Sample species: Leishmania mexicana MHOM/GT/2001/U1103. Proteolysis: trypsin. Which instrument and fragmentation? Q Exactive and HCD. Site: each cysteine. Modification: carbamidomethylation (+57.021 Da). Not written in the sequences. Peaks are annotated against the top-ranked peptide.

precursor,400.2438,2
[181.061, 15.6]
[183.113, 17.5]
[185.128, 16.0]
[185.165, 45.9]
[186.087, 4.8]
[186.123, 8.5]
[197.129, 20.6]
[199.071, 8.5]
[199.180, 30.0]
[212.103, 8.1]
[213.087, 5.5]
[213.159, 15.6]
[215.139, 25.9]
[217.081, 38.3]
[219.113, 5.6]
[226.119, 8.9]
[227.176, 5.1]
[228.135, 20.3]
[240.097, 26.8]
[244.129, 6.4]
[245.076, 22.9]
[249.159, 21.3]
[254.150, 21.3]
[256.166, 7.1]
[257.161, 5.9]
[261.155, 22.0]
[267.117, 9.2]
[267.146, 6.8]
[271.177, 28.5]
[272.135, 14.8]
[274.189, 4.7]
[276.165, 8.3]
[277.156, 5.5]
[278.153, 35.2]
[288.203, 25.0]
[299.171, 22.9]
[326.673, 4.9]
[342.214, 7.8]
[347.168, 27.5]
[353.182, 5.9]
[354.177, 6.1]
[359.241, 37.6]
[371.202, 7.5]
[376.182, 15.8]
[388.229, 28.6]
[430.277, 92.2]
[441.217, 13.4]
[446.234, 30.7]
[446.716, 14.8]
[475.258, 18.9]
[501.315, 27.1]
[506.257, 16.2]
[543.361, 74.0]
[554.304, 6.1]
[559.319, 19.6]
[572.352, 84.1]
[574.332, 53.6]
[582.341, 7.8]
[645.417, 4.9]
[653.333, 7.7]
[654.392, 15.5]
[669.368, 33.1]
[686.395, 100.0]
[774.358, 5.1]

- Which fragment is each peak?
  y2	274.189
y3	388.229
y4	501.315
y5	572.352
y6	686.395
b2	228.135
b3	299.171
y2-NH3	257.161
y3-NH3	371.202
y6-NH3	669.368
a3	271.177

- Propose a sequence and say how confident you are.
  INALNVR (firm)

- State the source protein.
  ABC transporter (LMXM_32_1860, E9B422), residues 405 to 411.

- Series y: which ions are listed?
  y2, y3, y4, y5 and y6.

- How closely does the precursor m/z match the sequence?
  By calculation the m/z is 400.2429, which means an error of +2.3 ppm.